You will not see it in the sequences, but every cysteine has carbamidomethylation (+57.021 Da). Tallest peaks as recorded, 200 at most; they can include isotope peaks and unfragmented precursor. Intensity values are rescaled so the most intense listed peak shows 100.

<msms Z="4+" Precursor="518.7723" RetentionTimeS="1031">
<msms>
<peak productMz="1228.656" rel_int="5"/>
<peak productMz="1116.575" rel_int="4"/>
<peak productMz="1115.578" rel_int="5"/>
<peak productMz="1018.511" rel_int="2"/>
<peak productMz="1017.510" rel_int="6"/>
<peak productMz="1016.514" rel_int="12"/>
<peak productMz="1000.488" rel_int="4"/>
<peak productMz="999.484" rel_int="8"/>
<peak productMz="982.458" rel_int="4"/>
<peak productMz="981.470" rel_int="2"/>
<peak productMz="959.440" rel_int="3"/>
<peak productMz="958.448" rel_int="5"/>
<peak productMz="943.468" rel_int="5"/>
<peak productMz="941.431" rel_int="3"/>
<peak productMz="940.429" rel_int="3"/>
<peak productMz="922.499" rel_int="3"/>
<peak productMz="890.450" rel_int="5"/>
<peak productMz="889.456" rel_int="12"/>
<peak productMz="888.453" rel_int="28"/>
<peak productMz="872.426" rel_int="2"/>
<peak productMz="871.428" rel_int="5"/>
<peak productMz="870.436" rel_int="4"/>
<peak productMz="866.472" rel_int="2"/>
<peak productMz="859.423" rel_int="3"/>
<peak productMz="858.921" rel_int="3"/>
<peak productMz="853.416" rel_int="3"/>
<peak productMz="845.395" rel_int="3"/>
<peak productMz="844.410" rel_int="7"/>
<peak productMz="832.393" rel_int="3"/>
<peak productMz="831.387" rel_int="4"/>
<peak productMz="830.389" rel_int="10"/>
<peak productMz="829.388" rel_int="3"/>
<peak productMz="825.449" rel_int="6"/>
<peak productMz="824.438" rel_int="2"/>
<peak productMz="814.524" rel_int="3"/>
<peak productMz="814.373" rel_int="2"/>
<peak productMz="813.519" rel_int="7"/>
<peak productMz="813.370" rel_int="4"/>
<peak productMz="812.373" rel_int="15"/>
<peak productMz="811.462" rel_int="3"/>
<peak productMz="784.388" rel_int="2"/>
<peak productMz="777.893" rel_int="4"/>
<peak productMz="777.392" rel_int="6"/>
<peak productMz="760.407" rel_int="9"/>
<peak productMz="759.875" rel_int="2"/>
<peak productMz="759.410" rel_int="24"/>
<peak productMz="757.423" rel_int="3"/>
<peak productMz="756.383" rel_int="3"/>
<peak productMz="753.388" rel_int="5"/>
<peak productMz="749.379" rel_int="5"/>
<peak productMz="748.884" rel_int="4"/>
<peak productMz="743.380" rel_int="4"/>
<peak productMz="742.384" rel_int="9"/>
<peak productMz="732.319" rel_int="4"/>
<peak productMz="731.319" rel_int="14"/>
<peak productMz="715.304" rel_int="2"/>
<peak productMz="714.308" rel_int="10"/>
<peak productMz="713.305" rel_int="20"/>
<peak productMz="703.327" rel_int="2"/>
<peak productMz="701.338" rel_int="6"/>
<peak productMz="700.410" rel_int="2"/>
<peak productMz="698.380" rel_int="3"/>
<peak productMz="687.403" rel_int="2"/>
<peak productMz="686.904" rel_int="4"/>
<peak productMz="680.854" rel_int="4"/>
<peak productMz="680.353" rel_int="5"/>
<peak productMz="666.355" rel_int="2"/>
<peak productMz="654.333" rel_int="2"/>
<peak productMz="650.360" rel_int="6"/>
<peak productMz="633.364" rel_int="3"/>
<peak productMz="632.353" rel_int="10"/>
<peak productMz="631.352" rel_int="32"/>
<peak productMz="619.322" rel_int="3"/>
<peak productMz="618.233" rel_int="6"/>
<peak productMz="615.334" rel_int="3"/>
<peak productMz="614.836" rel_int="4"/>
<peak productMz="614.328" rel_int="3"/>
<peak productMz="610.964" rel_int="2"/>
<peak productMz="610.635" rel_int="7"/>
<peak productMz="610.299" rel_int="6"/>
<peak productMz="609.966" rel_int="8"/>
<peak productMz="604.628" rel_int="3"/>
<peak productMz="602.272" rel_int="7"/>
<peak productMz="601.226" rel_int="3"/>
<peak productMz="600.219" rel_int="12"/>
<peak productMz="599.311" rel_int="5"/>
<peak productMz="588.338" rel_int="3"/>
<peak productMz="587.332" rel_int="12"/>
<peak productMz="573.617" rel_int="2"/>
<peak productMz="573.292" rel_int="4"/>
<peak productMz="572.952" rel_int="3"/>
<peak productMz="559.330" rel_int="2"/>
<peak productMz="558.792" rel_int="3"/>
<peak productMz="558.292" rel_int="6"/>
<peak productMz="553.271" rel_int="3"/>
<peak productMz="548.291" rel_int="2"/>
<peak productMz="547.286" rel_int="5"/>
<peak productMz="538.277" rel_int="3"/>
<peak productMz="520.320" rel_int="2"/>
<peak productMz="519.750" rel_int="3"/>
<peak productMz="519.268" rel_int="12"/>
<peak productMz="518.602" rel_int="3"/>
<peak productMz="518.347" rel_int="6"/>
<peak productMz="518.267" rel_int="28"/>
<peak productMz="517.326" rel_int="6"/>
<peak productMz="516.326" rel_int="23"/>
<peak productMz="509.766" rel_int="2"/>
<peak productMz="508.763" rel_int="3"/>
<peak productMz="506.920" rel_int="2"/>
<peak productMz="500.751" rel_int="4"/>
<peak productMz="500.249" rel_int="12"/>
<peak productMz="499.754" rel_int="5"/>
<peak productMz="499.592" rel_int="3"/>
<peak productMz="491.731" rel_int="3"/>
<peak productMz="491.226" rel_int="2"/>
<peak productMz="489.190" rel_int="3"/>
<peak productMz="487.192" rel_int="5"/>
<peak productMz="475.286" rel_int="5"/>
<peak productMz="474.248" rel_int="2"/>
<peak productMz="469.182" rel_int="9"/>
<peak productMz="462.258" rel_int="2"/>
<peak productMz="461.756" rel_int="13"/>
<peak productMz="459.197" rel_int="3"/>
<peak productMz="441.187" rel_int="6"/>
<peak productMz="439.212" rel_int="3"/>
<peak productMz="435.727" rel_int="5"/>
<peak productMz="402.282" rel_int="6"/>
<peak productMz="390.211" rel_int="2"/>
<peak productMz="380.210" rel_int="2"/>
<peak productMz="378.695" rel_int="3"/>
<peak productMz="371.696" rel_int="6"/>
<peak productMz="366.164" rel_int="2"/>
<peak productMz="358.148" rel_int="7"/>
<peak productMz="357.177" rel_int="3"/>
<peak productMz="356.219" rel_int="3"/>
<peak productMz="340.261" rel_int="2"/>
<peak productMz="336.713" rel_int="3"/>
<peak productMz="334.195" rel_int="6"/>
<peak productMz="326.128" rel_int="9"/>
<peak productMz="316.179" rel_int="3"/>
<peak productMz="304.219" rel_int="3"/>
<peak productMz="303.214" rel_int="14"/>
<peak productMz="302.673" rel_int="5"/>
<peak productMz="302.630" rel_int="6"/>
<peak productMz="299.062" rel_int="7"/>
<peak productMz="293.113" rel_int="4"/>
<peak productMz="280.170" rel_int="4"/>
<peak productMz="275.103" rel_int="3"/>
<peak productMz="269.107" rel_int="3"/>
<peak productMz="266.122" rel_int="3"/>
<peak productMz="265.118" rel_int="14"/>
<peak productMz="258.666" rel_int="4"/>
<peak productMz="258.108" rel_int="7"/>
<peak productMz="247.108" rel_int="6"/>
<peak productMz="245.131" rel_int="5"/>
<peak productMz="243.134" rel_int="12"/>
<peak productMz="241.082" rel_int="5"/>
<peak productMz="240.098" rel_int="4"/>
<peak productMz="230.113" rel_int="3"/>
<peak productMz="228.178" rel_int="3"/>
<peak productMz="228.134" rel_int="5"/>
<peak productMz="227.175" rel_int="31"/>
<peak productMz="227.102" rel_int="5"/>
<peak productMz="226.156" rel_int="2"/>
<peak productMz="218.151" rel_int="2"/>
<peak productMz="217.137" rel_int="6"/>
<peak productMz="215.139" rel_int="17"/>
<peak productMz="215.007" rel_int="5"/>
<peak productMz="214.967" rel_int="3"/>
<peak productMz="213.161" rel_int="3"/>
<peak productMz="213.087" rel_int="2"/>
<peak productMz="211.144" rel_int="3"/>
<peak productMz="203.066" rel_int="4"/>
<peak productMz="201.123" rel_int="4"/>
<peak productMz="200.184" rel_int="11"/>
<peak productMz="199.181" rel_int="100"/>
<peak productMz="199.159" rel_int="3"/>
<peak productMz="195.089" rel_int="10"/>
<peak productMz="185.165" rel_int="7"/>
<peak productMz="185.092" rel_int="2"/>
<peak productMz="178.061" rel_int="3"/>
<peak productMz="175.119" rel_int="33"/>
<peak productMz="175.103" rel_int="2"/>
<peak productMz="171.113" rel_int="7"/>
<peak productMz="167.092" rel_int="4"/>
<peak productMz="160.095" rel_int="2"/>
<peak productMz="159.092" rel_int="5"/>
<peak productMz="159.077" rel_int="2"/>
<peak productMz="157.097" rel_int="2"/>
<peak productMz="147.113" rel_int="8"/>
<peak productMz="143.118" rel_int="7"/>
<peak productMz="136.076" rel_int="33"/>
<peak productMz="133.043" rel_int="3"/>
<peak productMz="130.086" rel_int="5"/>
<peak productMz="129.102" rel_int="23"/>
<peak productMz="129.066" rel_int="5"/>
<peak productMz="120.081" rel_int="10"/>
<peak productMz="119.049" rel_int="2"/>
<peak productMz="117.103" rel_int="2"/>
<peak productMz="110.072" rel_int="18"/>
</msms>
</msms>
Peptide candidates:
* LLEYGHMLVQEQDNVKR [very strong, 99%]
PTMs: none; Molecular formula: C90H146N26O28S; Theoretical neutral mass: 2071.0521 Da; Precursor error: +3.9 ppm; Protein: Ribulose bisphosphate carboxylase/oxygenase activase, chloroplastic (LOC100836073, I1IJ15); Position in protein: 384-400; Neutral mass: 2071.060 Da; Residues whose order the peaks leave open: none
Ion assignments: 110.07 Imm-H; 136.08 Imm-Y; 167.09 internal GH-CO; 175.12 y1; 185.17 internal LV-CO; 195.09 internal GH; 199.18 a2; 200.18 a2 isotope; 213.16 internal LV; 215.14 internal LE-CO; 217.14 internal ML-CO; 227.18 b2; 228.13 internal VQ; 228.18 b2 isotope; 230.11 internal QE-CO; 240.10 internal QE-H2O; 243.13 internal LE; 245.13 internal ML; 258.11 internal QE; 258.67 y4++; 265.12 internal EY-CO; 266.12 internal EY-CO isotope; 269.11 internal HM; 275.10 internal EY-H2O; 293.11 internal EY; 303.21 y2; 304.22 y2 isotope; 316.18 y5++; 326.13 internal GHM; 356.22 b3; 357.18 internal VQE; 358.15 internal YGH; 371.70 y6-NH3++; 380.21 y6++; 402.28 y3; 435.73 y7-H2O++; 439.21 internal GHML; 487.19 internal EYGH; 489.19 internal YGHM; 499.59 y12+++; 499.75 y8-H2O++; 500.25 y8-NH3++; 500.75 y8-NH3++ isotope; 508.76 y8++; 516.33 y4; 517.33 y4 isotope; 558.29 y9++; 558.79 y9++ isotope; 572.95 y14+++; 614.33 y5-NH3; 614.84 y10++; 615.33 y10++ isotope; 631.35 y5; 632.35 y5 isotope; 680.35 y11++; 680.85 y11++ isotope; 742.38 y6-NH3; 748.88 y12++; 749.38 y12++ isotope; 759.41 y6; 760.41 y6 isotope; 777.39 y13++; 777.89 y13++ isotope; 858.92 y14++; 859.42 y14++ isotope; 870.44 y7-H2O; 871.43 y7-NH3; 872.43 y7-NH3 isotope; 888.45 y7; 889.46 y7 isotope; 999.48 y8-NH3; 1000.49 y8-NH3 isotope; 1016.51 y8; 1017.51 y8 isotope; 1018.51 y8 2nd isotope; 1115.58 y9; 1116.58 y9 isotope; 1228.66 y10

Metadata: Sample: Brachypodium distachyon. The proteins underwent trypsin digestion. Instrument: Q Exactive HF (fragmentation by HCD).